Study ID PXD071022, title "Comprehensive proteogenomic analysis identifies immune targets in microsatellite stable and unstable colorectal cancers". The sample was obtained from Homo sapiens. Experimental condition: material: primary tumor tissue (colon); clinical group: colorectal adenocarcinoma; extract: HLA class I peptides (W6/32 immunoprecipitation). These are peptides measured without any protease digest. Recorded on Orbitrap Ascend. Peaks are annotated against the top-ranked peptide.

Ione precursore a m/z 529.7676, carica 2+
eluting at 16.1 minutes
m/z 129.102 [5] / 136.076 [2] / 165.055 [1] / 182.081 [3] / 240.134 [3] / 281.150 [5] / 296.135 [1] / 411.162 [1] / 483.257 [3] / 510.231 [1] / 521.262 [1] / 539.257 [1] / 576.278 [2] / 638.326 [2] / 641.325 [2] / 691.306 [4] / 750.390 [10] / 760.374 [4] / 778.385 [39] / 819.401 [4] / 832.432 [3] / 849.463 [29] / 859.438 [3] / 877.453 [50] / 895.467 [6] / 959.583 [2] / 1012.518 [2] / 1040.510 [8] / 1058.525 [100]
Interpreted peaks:
- y1 +Y, 182.081
- y2 +V, 281.150
- y5 +TGH, 576.278
- y6 +D, 691.306
- y7 +K, 819.401
- b2 +(-17.03)-QK, 240.134
- b4 +KD, 483.257
- b6 +TG, 641.325
- b7 +H, 778.385
- b8 +V, 877.453
- b7-H2O, 760.374
- b8-H2O, 859.438
- a7, 750.390
- a8, 849.463
- p, 1058.525
- internal-TGH, 296.135
- internal-DTGH, 411.162
- imm(Y), 136.076
Sequence: (-17.03)-QKKDTGHVY 99%
Mods: cyclisation to pyroglutamate on the N-terminus
Chemical formula: C47H71N13O15
Mass error: +1.3 ppm
Matched intensity: 89%
Cleavages seen: 6 of 8
Precursor neutral mass: 1057.521 Da